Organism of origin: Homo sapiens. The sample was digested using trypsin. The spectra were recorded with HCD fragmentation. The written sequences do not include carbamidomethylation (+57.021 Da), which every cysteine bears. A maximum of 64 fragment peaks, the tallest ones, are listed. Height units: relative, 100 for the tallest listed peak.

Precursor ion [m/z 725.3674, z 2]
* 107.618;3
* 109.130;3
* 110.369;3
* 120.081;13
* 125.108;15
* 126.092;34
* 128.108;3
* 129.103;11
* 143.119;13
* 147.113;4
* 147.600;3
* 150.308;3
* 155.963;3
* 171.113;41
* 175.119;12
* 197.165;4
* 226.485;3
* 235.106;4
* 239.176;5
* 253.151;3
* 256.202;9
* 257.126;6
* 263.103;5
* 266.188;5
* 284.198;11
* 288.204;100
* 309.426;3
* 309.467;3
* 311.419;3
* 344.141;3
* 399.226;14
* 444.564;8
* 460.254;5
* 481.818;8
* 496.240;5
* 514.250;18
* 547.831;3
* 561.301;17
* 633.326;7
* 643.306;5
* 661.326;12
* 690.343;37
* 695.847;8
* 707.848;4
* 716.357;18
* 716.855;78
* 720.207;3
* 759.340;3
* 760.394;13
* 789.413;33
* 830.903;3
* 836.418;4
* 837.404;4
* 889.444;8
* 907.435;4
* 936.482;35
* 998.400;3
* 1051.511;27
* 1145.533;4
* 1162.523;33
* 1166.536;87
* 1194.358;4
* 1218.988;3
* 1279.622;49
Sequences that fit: {"(ac)-KLDDFVETGDIR": 0.99}
Formula: C63H100N16O23
Calculated mass: 1448.7147 Da
Precursor error: +3.8 ppm
Share of listed intensity explained: 79%
Protein: Lysosome membrane protein 2 (SCARB2, Q14108)
Protein positions: 391-402
Neutral mass: 1448.720 Da
Residues whose order the peaks leave open: G9-D10
Ion assignments: 288.204 [y_2], 1166.536 [y_10], 716.855 [precursor-NH3^2], 1279.622 [y_11], 171.113 [b_1], 690.343 [y_6], 936.482 [y_8], 789.413 [y_7], 1162.523 [b_10], 1051.511 [y_9], 514.250 [b_4], 716.357 [precursor-H2O^2], 561.301 [y_5], 399.226 [b_3], 143.119 [a_1], 760.394 [b_6], 120.081 [Imm-F], 661.326 [b_5], 175.119 [y_1], 284.198 [b_2], 256.202 [a_2], 633.326 [a_5], 496.240 [b_4-H2O], 266.188 [b_2-H2O], 460.254 [y_4], 643.306 [b_5-H2O], 263.103 [internal-DF], 235.106 [internal-DF-CO]